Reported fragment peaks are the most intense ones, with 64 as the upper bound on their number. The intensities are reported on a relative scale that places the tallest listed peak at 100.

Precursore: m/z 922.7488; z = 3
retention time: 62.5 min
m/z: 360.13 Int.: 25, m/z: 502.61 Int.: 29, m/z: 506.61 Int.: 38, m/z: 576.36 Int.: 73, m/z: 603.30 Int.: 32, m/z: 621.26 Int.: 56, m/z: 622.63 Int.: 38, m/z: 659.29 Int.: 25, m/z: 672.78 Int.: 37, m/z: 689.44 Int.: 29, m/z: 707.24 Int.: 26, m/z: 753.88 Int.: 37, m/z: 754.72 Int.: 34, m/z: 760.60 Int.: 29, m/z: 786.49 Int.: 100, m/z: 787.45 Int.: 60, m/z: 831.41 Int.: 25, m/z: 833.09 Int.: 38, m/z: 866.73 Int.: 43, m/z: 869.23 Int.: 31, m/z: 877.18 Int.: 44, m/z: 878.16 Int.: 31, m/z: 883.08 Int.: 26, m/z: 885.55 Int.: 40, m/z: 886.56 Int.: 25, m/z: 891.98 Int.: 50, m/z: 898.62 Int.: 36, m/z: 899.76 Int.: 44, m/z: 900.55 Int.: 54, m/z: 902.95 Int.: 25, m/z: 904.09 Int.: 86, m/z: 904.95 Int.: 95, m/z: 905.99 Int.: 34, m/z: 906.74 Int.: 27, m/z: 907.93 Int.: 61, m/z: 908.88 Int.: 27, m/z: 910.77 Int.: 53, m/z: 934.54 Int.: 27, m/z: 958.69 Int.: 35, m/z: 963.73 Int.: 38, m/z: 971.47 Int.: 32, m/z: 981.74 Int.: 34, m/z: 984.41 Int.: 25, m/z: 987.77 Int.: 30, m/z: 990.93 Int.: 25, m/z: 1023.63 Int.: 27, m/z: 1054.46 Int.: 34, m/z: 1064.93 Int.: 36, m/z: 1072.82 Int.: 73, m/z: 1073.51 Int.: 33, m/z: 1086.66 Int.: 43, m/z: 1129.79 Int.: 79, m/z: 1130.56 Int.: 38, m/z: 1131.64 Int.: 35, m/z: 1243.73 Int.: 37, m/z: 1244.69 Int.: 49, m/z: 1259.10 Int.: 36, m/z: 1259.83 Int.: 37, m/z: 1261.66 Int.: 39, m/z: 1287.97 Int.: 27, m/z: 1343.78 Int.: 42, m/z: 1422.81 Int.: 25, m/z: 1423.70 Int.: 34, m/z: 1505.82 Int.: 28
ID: DKYTITYMDGAYVDGN(deam)GNPISEANR isolated at M+1
Assignment confidence: moderate
Lower-ranked matches: DKYTITYMDGAYVDGNGN(deam)PISEANR isolated at M+1 (very weak)
Precursor neutral mass: 2765.225 Da (M+1 peak)
Fragment ions, taking the likeliest candidate:
m/z 786.49: y7+
m/z 904.95: b16++
m/z 1129.79: y21++
m/z 576.36: y5+
m/z 787.45: y7+ 13C
m/z 900.55: y8+
m/z 1244.69: y12+
m/z 1343.78: y13+
m/z 885.55: b7+
m/z 1261.66: y23++
m/z 672.78: y13++
m/z 753.88: y14++
m/z 689.44: y6+
m/z 886.56: b7+ 13C
m/z 360.13: y3+
m/z 1422.81: b12+

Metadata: The peptides come from proteins digested with trypsin. The experiment used CID for fragmentation. The fragment scans are low resolution (about ±0.5 m/z).